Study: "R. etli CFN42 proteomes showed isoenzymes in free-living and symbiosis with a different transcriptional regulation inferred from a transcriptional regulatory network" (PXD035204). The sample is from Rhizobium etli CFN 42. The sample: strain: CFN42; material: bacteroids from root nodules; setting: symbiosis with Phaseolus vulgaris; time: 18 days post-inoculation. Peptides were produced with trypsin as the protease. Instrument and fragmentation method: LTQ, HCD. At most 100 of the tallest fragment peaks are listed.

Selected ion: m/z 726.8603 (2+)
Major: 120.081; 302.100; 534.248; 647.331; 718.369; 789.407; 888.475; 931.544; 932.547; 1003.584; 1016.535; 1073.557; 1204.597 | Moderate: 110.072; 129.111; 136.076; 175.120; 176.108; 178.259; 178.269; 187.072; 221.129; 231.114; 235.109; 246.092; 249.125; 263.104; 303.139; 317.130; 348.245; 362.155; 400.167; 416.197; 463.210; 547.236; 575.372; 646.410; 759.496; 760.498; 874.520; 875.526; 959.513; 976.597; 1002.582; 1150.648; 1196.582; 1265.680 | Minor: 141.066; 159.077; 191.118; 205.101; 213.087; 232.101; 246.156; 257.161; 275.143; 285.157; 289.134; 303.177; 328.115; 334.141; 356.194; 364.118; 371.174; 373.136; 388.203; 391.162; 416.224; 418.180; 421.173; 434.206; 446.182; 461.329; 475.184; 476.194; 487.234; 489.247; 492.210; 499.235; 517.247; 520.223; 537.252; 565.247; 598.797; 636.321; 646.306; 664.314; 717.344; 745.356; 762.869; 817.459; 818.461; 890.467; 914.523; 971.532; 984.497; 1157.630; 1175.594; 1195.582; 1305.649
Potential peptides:
* FTMGGAVAALAC[Carbamidomethyl]QR (confidence 99%)
Modified residues: carbamidomethylation on C12; Calculated mass: 1451.7013 Da; Bonds covered: 13 of 13; From protein: UPF0173 metal-dependent hydrolase RHE_CH01853 (RHE_CH01853, Q2K941); Position in protein: 174-187; Species: Rhizobium etli
Assignments: 120.08 -> F immonium, 175.12 -> y1, 221.13 -> a2, 231.11 -> b2-H2O, 246.09 -> MGG internal, 249.13 -> b2, 285.16 -> GGAV internal, 303.18 -> y2, 317.13 -> MGGA internal, 362.16 -> b3-H2O, 416.20 -> ALAC[Carbamidomethyl] internal, 446.18 -> y3-NH3, 463.21 -> y3, 476.19 -> b5-H2O, 534.25 -> y4, 537.25 -> a6, 547.24 -> b6-H2O, 565.25 -> b6, 636.32 -> a7, 646.31 -> b7-H2O, 647.33 -> y5, 664.31 -> b7, 717.34 -> b8-H2O, 718.37 -> y6, 789.41 -> y7, 888.48 -> y8, 959.51 -> y9, 1016.54 -> y10, 1073.56 -> y11, 1204.60 -> y12, 1305.65 -> y13